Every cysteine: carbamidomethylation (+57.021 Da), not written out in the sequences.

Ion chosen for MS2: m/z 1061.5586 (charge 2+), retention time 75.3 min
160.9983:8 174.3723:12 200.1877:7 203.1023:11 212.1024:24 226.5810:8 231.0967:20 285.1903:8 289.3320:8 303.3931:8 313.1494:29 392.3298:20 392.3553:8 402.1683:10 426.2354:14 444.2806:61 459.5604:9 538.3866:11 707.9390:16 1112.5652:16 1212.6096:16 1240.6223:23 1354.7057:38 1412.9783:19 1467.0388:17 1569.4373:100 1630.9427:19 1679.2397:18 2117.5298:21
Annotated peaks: y4 = 444.28, y10 = 1112.57, y11 = 1240.62, b2 = 231.10, a2 = 203.10, internal PNT = 313.15, internal IPNT = 426.24
Possible peptides:
1. TEIPNTLIQADFTSFPSIK: 60%
Observed mass: 2121.103 Da

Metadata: The biological material was derived from Schistosoma mansoni. Sample conditions: material: esophageal fragment of adult worm; time: adult, 45 days after mouse infection. Proteolysis was carried out with trypsin. Recorded on Q Exactive HF.